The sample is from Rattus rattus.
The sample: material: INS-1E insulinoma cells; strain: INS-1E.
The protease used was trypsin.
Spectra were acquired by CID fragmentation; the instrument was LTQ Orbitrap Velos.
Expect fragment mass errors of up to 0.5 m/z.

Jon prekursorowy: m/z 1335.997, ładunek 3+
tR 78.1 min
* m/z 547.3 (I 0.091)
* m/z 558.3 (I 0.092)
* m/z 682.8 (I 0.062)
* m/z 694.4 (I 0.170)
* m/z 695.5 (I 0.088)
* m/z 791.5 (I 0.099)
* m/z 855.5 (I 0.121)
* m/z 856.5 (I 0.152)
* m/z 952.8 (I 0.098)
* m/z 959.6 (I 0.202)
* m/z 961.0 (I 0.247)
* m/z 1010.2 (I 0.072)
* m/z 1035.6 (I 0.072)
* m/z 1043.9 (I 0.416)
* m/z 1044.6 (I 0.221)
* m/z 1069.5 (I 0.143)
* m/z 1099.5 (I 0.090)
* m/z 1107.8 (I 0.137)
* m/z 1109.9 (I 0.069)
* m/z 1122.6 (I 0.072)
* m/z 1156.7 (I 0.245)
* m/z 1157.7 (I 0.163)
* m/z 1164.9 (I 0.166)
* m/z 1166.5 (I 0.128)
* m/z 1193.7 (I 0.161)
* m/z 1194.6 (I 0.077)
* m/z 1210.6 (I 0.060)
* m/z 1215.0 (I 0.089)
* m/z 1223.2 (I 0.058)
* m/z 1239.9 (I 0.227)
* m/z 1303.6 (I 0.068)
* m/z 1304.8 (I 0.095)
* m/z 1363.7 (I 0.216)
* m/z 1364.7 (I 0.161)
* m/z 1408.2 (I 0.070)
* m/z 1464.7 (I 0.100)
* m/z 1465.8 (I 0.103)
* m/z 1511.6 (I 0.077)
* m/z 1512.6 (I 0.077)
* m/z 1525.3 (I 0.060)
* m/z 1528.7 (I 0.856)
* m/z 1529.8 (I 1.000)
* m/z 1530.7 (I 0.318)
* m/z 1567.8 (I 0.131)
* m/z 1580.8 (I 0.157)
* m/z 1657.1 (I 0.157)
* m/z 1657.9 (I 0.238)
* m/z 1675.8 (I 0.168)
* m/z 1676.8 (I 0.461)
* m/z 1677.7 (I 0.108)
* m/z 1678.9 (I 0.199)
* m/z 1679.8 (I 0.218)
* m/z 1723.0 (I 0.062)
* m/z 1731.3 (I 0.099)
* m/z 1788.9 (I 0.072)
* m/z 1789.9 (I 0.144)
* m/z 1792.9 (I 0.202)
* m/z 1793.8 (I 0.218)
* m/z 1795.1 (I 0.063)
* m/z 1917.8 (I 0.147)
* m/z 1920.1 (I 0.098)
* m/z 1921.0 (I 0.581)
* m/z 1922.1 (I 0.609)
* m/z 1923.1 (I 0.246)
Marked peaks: y6 (855.5) | y8 (1069.5) | y9 (1156.7) | y10 (1303.6) | y12 (1528.7) | y13 (1675.8) | y14 (1788.9) | y15 (1917.8) | y17 2+ (1043.9) | y18 2+ (1107.8) | y19 2+ (1164.9) | y29 2+ (1657.1) | b2 (547.3) | b3 (694.4) | b4 (791.5) | b7 (1122.6) | b8 (1193.7) | b10 (1363.7) | b13 (1678.9) | b14 (1792.9) | b15 (1921.0) | b15 2+ (961.0) | b18 2+ (1109.9) | b19 2+ (1166.5) | b20 2+ (1239.9) | y13-H2O (1657.9) | y15 2+ or b6 (959.6) | b3 13C (695.5) | y9 13C (1157.7) | b8 13C (1194.6) | b10 13C (1364.7) | y12 13C (1529.8) | b13 13C (1679.8) | b14 13C (1793.8) | b15 13C (1922.1)
Sequence: [+304.2054]-NQFPPAYAGISEVNQPAELM[+15.9949]PQFSTIEYM[+15.9949]IQR
Match confidence: 99%
Modified residues: an iTRAQ 8-plex tag on the N-terminus, oxidation on M20 and oxidation on M29
Calculated monoisotopic mass: 4004.9595 Da
Explained intensity: 70%
Cleavages seen: 17 of 31
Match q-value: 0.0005